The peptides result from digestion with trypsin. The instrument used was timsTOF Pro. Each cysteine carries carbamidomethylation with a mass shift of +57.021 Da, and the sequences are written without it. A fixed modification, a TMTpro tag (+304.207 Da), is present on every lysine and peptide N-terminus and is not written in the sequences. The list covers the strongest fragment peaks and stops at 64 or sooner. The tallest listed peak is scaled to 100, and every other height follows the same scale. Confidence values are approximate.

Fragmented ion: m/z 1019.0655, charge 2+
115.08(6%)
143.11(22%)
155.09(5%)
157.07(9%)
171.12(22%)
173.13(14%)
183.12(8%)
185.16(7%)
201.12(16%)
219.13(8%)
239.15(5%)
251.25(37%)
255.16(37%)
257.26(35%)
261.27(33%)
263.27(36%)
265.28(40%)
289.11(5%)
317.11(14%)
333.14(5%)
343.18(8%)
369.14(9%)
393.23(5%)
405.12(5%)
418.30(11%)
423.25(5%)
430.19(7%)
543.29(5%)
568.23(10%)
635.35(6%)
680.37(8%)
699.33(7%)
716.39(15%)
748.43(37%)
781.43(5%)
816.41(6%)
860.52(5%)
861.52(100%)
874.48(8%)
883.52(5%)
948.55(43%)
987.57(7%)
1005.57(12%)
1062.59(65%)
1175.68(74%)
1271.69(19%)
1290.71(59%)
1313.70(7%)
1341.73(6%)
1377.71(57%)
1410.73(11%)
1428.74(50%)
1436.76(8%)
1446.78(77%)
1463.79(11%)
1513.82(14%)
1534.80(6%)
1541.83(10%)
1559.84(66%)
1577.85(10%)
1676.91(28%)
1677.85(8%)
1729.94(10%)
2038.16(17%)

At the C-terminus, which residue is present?
Leucine or isoleucine [L/I].

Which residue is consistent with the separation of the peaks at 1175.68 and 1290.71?
Observed 115.03, residue mass 115.03, matched to aspartate (D).

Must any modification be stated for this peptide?
No reportable modification.

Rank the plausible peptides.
{"IGCLLSGGLDSSLVAASL": "almost certain"}

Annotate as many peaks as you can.
  201.12 y2-H2O
  219.13 y2
  418.30 b1
  635.35 b3
  748.43 b4
  861.52 b5
  948.55 b6
  987.57 b7-H2O
  1005.57 b7
  1062.59 b8
  1175.68 b9
  1271.69 y14-H2O
  1290.71 b10
  1446.78 b12-H2O
  1559.84 b13-H2O
  1577.85 b13
  1676.91 b14
  1729.94 b15-H2O

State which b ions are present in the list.
b1, b3, b4, b5, b6, b7, b8, b9, b10, b13 and b14.

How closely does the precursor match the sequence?
Error +0.8 ppm vs. calculated m/z 1019.0647.

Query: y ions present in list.
y2.

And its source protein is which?
Asparagine synthetase [glutamine-hydrolyzing] (ASNS, P19891), residues 253 to 270.